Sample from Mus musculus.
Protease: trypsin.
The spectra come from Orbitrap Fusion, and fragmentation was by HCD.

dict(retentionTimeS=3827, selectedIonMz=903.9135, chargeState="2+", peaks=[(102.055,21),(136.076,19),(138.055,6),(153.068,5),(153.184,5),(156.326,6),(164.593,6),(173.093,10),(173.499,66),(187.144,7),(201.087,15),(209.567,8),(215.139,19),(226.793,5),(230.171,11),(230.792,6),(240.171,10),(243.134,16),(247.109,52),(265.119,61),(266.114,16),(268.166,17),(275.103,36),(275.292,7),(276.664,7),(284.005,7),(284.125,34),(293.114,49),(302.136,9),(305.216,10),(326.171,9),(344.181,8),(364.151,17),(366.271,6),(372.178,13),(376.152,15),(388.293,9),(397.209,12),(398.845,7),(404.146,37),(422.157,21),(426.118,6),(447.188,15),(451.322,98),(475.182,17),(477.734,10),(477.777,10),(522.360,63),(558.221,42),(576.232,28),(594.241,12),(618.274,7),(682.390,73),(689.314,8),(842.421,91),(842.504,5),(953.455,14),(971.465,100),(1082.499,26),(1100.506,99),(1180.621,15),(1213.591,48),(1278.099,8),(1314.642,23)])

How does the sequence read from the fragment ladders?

For the precursor at m/z 903.9135 in charge state 2+, the neutral mass is 1805.812 Da.

We read the y series from the C-terminus, starting from water plus a proton (19.018):
y1 451.322: +432.304 = K(+304.21)
y2 522.360: +71.038 = A
y3 682.390: +160.030 = C(+57.02)
y4 842.421: +160.031 = C(+57.02)
y5 971.465: +129.044 = E
y6 1100.506: +129.041 = E
y7 1213.591: +113.085 = L/I
y8 1314.642: +101.051 = T
Beyond the last y ion, up to the whole peptide (MH+): 492.18 = residues not identified by this step

b ladder, read from the N-terminal end, beginning with a proton (1.007):
b2 293.114: +292.107 = a gap consistent with E + Y
b3 422.157: +129.043 = E
b5 594.241: +172.084 = a gap consistent with A + T

Given the precursor mass, the b ion at 422.157 and the y ion at 1314.642 break bonds that are 71.03 apart: A

These singly charged ions give only part of the sequence: {292.107}EATLEEC(cam)C(cam)AK(tmtpro). Mass does not tell L from I, so L stands for either.

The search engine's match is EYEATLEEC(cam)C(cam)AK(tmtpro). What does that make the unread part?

- EY: calculated 292.106, observed 292.107
Whole peptide: calculated 1805.814 Da, measured 1805.812.

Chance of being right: 99%
Peak identities: 451.322 -> y1, 522.360 -> y2, 682.390 -> y3, 842.421 -> y4, 971.465 -> y5, 1100.506 -> y6, 1213.591 -> y7, 1314.642 -> y8, 293.114 -> b2, 422.157 -> b3, 594.241 -> b5, 953.455 -> y5-H2O, 1082.499 -> y6-H2O, 275.103 -> b2-H2O, 404.146 -> b3-H2O, 475.182 -> b4-H2O, 576.232 -> b5-H2O, 689.314 -> b6-H2O, 102.055 -> a1, 265.119 -> a2, 173.093 -> AT internal, 187.144 -> TL-CO internal, 201.087 -> EA internal, 215.139 -> TL internal, 243.134 -> LE internal, 284.125 -> EAT-H2O internal, 302.136 -> EAT internal, 326.171 -> TLE-H2O internal, 344.181 -> TLE internal, 364.151 -> YEA internal, 372.178 -> LEE internal, 136.076 -> imm. Y, 305.216 -> whole tag